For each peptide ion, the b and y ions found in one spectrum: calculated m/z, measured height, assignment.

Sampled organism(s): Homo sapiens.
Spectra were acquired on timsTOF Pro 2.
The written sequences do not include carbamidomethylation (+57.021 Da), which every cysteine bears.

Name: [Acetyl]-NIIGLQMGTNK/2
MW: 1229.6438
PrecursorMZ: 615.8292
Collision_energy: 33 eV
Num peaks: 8
383.229 11 b3
550.265 22 y5
553.334 19 b5
678.324 100 y6
791.408 50 y7
848.429 12 y8
961.514 2 y9
1084.546 10 b10

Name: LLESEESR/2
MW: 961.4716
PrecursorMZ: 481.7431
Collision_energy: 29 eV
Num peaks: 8
227.175 62 b2
262.151 11 y2
391.194 33 y3
520.236 39 y4
607.268 79 y5
736.311 100 y6
788.367 25 b7
849.395 50 y7

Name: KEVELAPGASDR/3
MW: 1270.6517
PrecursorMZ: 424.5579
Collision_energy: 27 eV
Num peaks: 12
258.145 29 b2
301.648 39 y6++
357.213 23 b3
377.178 33 y3
448.215 25 y4
458.230 29 y9++
486.256 41 b4
505.237 79 y5
599.340 52 b5
602.289 100 y6
670.377 36 b6
673.326 32 y7

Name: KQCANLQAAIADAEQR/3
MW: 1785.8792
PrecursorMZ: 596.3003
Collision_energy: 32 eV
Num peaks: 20
303.178 18 y2
358.181 19 b6++
422.211 49 b7++
432.220 16 y3
457.729 20 b8++
488.229 7 b4
493.248 16 b9++
503.257 18 y4
602.271 17 b5
618.284 28 y5
689.321 100 y6
715.356 12 b6
802.405 32 y7
843.414 23 b7
873.442 6 y8
914.451 19 b8
944.480 27 y9
985.488 27 b9
1072.538 11 y10
1098.572 9 b10

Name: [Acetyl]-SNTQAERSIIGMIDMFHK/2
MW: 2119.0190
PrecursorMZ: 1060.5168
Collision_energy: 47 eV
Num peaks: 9
284.172 88 y2
473.199 79 b4
562.281 100 y4
677.308 32 y5
790.392 64 y6
829.380 49 b7
978.454 33 y8
1029.496 30 b9
1142.580 82 b10

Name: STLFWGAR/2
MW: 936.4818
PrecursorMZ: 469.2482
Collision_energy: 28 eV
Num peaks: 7
302.171 14 b3
303.178 30 y3
489.257 72 y4
636.325 100 y5
692.340 20 b6
749.409 71 y6
850.457 16 y7

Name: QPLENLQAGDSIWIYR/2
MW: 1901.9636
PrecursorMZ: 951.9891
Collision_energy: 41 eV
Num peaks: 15
338.182 31 y2
451.266 37 y3
468.245 27 b4
582.288 10 b5
637.346 23 y4
695.372 26 b6
823.431 12 b7
837.462 24 y6
894.468 10 b8
951.489 8 b9
952.489 100 y7
1009.510 12 y8
1080.547 15 y9
1208.606 19 y10
1564.775 9 y13

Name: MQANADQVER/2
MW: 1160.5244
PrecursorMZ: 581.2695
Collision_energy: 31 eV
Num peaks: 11
260.106 61 b2
331.143 48 b3
403.230 17 y3
516.224 22 b5
531.289 36 y4
646.315 76 y5
717.353 74 y6
759.309 37 b7
831.396 100 y7
902.433 80 y8
1030.491 38 y9

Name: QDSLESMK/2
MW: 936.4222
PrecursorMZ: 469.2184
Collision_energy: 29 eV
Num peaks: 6
278.153 53 y2
365.185 100 y3
494.228 61 y4
607.312 34 y5
694.344 75 y6
809.371 77 y7

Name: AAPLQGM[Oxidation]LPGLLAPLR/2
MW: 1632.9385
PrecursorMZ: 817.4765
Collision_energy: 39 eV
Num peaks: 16
353.218 58 b4
385.256 99 y3
456.293 54 y4
481.277 81 b5
538.298 21 b6
569.377 37 y5
682.461 42 y6
685.334 52 b7
739.482 74 y7
798.418 33 b8
836.535 100 y8
949.619 66 y9
1096.655 44 y10
1153.676 76 y11
1249.697 44 b13
1281.735 12 y12

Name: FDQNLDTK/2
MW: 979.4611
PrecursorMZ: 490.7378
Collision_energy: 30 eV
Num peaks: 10
248.160 58 y2
263.103 70 b2
363.187 28 y3
391.161 46 b3
476.271 57 y4
505.204 20 b4
590.314 86 y5
618.288 37 b5
718.373 70 y6
833.400 100 y7